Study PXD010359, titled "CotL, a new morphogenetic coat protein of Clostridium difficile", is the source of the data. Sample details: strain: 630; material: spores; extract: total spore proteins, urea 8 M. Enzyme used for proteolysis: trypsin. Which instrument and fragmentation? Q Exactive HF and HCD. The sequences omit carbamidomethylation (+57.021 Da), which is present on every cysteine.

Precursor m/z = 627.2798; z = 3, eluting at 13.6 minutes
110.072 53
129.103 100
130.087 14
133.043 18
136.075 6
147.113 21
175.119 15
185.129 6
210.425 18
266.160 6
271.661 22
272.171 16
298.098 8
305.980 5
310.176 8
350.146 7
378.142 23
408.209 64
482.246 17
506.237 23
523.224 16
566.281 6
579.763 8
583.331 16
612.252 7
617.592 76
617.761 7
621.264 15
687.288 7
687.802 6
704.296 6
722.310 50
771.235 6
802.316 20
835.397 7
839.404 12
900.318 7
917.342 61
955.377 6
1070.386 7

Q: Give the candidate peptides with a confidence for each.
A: (-17.03)-QEHKTDIKDDCNHEK
Reliability: almost certain, 99%
Other contenders: none in contention

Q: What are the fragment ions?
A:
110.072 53 imm. H
129.103 100 y_1-H2O+
130.087 14 y_1-NH3+
133.043 18 imm. C(cam)
136.075 6 ?
147.113 21 y_1+
175.119 15 ?
185.129 6 ?
210.425 18 ?
266.160 6 int HK
271.661 22 ?
272.171 16 ?
298.098 8 ?
305.980 5 ?
310.176 8 ?
350.146 7 a_3+
378.142 23 b_3+
408.209 64 ?
482.246 17 b_8++
506.237 23 b_4+
523.224 16 y_8++
566.281 6 ?
579.763 8 y_9++
583.331 16 ?
612.252 7 ?
617.592 76 ?
617.761 7 ?
621.264 15 ?
687.288 7 y_5+
687.802 6 y_11++
704.296 6 b_6-H2O+
722.310 50 b_6+
771.235 6 ?
802.316 20 y_6+
835.397 7 b_7+
839.404 12 ?
900.318 7 y_7-NH3+
917.342 61 y_7+
955.377 6 ?
1070.386 7 ?

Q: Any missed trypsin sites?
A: missed=2; after K4 and K8.

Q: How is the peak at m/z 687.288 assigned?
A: m/z: 687.288 | Ion: y_5+ | Description: the last 5 residues (CNHEK), charge 1+

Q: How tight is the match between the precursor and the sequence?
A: The error is +0.5 ppm relative to the theoretical m/z of 627.2795.

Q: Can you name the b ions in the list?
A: b3, b4, b6, b7 and b8.